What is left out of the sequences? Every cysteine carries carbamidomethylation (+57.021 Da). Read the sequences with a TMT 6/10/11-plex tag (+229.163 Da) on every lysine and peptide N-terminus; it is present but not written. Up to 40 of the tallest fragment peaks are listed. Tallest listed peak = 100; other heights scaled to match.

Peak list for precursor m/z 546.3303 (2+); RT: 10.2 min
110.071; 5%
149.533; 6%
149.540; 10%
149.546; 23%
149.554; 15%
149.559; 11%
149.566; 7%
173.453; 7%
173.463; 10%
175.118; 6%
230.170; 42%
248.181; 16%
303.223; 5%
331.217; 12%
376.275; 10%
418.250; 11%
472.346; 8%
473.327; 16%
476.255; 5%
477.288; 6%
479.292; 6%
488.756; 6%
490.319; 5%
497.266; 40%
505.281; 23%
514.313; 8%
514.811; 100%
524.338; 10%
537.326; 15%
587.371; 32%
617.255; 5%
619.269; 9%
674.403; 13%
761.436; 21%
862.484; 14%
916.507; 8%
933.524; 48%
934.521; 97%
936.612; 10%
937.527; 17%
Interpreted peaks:
mz,ion
376.28,y1+ +K
490.32,y3+ +GG
587.37,y4+ +P
674.40,y5+ +S
761.44,y6+ +S
331.22,b1+ +T
418.25,b2+ +S
505.28,b3+ +S
303.22,a1+
477.29,a3+
537.33,p-H2O++
230.17,tag ion
Rank 1: TSSPGGK
Assignment confidence: 90%
Not ruled out: none
Theoretical neutral mass: 1090.6388 Da | Error: +6.6 ppm | Bond coverage: 5 of 6 | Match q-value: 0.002 | Source protein: Ras-associated and pleckstrin homology domains-containing protein 1 (RAPH1, Q70E73) | Location: 963-969 | Neutral mass: 1090.646 Da | Residues whose order the peaks leave open: none

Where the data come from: The sample was taken from Homo sapiens. The sample: material: sperm from semen; clinical group: normal. The protease here was trypsin. Fragment spectra were generated by HCD and measured on Orbitrap Fusion.